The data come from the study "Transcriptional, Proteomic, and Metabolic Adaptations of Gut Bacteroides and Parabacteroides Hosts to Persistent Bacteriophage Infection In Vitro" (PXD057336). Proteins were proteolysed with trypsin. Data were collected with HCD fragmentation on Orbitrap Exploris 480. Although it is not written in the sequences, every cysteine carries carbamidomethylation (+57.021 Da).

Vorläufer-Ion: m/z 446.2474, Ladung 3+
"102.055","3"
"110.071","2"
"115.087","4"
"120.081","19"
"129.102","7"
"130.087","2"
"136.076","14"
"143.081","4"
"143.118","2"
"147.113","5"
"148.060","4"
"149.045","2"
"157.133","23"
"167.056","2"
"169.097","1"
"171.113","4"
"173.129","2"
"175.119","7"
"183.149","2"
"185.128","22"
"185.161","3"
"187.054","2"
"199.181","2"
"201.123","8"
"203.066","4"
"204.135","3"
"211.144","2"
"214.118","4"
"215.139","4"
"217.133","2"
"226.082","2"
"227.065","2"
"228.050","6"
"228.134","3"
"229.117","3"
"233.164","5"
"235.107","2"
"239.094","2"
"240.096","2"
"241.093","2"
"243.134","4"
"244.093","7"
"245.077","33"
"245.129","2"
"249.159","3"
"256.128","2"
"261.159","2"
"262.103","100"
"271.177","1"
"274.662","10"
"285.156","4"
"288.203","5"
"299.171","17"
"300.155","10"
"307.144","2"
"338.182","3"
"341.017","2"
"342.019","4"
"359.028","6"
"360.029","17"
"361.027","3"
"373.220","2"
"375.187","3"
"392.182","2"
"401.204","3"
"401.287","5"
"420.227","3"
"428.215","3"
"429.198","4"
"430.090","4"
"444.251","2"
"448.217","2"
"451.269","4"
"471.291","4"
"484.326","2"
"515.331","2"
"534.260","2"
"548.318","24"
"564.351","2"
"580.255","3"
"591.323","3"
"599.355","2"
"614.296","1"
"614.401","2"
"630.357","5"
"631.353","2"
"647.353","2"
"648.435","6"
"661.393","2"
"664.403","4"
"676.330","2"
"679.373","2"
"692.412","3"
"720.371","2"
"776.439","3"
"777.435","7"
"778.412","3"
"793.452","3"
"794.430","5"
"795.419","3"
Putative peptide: AAAAYLDIPLYR
How sure: 99%
Alternatives: n/a
Modified residues: none | Calculated monoisotopic mass: 1335.7187 Da | Error: +1.3 ppm | Bond coverage: 10 of 11 | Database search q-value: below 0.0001 | Protein: Enolase (eno, A0A139LVL8) | Measured neutral mass: 1335.720 Da | Residues whose order the peaks leave open: none
Identified fragments: 175.119: y1, 338.182: y2, 451.269: y3, 548.318: y4, 274.662: y4 2+, 776.439: y6, 143.081: b2, 214.118: b3, 285.156: b4, 448.217: b5, 676.330: b7, 115.087: a2, 420.227: a5, 136.076: immonium Y